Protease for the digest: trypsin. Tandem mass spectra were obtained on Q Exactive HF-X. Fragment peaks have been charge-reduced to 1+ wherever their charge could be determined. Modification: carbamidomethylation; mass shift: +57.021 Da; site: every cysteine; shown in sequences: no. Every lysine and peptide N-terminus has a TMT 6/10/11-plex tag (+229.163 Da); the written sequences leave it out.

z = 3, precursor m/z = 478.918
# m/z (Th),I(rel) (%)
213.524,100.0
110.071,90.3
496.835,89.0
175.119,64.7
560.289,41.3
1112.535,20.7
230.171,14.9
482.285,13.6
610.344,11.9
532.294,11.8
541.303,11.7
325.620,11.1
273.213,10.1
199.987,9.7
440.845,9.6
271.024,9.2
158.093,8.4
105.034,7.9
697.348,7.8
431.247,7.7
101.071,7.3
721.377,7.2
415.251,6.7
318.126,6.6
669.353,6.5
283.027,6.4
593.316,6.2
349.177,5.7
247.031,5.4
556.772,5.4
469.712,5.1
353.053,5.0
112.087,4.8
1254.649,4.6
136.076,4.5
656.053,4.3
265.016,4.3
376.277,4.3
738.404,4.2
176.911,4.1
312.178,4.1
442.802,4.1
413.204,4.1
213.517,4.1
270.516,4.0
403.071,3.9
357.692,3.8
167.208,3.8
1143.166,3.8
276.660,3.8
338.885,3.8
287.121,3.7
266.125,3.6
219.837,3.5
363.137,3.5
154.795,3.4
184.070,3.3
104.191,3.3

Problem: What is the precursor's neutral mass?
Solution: 1433.732 Da, found by subtracting 1.00728 from the m/z and multiplying the difference by 3.

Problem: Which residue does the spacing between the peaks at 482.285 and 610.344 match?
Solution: Between the peaks lies a gap of 128.059, matching glutamine (Q), for which the residue mass is 128.059.

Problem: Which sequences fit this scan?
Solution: NSEHQQGHLR
Estimated probability: 99%
Competing matches: none close

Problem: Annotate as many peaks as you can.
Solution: {"y1": 175.119, "y4": 482.285, "y5": 610.344, "y6": 738.404, "b2": 431.247, "b3": 560.289, "b4": 697.348, "b4^2": 349.177, "b5^2": 413.204, "y1-17": 158.093, "y5-17": 593.316, "y6-17": 721.377, "a3": 532.294, "a4": 669.353, "immonium Q": 101.071, "immonium H": 110.071, "immonium R-17": 112.087, "cleaved tag": 230.171}

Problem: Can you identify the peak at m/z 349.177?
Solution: m/z 349.177 is labelled b4^2, which refers to the first 4 residues (NSEH), charge 2+.

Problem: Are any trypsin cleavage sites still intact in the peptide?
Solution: No.

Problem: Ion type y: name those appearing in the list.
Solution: y1, y4, y5 and y6.

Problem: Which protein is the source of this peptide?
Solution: Meiosis regulator and mRNA stability factor 1 (MARF1, Q9Y4F3), residues 664 to 673.